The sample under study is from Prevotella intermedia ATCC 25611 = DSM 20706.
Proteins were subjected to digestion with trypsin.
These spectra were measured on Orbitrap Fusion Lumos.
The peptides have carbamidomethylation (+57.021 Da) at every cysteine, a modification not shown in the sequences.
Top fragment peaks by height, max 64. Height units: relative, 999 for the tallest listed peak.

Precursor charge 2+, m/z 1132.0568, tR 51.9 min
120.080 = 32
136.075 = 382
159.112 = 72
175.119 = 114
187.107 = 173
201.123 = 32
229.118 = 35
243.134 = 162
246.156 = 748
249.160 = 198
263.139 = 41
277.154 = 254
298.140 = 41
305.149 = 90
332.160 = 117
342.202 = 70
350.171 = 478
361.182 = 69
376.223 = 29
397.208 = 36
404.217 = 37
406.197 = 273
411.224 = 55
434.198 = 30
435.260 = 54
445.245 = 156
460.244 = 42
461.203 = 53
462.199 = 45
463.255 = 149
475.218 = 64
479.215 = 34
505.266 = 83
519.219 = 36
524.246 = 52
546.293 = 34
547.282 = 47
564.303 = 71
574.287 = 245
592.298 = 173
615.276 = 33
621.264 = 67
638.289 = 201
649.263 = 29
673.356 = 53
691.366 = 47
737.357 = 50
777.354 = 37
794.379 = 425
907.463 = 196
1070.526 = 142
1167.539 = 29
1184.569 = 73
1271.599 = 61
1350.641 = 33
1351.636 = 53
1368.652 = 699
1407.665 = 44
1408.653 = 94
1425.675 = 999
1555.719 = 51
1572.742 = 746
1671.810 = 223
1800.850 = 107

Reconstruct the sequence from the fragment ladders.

The precursor is at m/z 1132.0568, its charge is 2+, and its neutral mass is 2262.099 Da.

For the y series, read from the C-terminus and start from water plus a proton (19.018):
y1 175.119: +156.101 = R
y2 246.156: +71.037 = A
y3 361.182: +115.026 = D
y4 524.246: +163.064 = Y
y5 638.289: +114.043 = N
y6 737.357: +99.068 = V
y7 794.379: +57.022 = G
y8 907.463: +113.084 = L/I
y9 1070.526: +163.063 = Y
y10 1184.569: +114.043 = N
y11 1271.599: +87.030 = S
y12 1368.652: +97.053 = P
y13 1425.675: +57.023 = G
y14 1572.742: +147.067 = F
y15 1671.810: +99.068 = V
y16 1800.850: +129.040 = E
From the final y ion to the whole peptide (MH+): 462.26 = a gap, left open

Stepping through the b ions from the N-terminus, beginning from a proton (1.007):
b2 187.107: +186.100 = possibly S + V
b3 350.171: +163.064 = Y
b4 463.255: +113.084 = L/I
b5 592.298: +129.043 = E
b6 691.366: +99.068 = V

Together the steps give <186.100>YLEVFGPSNYLGVNYDAR, with each open stretch written as its mass. Each L may be isoleucine.

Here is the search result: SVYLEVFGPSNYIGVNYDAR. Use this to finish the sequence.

Gap 186.100 -> SV (186.100)
The whole peptide comes to 2262.096 Da, against 2262.099 measured.

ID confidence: 99%
Explained peaks:
- y1, 175.119
- y2, 246.156
- y3, 361.182
- y4, 524.246
- y5, 638.289
- y6, 737.357
- y7, 794.379
- y8, 907.463
- y9, 1070.526
- y10, 1184.569
- y11, 1271.599
- y12, 1368.652
- y13, 1425.675
- y14, 1572.742
- y15, 1671.810
- y16, 1800.850
- b2, 187.107
- b3, 350.171
- b4, 463.255
- b5, 592.298
- b6, 691.366
- y5-NH3, 621.264
- y7-NH3, 777.354
- y10-NH3, 1167.539
- y12-H2O, 1350.641
- y12-NH3, 1351.636
- y13-H2O, 1407.665
- y13-NH3, 1408.653
- y14-NH3, 1555.719
- b3-H2O, 332.160
- b4-H2O, 445.245
- b5-H2O, 574.287
- b6-H2O, 673.356
- a2, 159.112
- a4, 435.260
- a5, 564.303
- internal EV-CO, 201.123
- internal EV, 229.118
- internal LE, 243.134
- internal YL-CO, 249.160
- internal VY, 263.139
- internal YL, 277.154
- internal LEV, 342.202
- internal VYL, 376.223
- internal YLE, 406.197
- internal PSNY, 462.199
- internal VYLE, 505.266
- immonium F, 120.080
- immonium Y, 136.075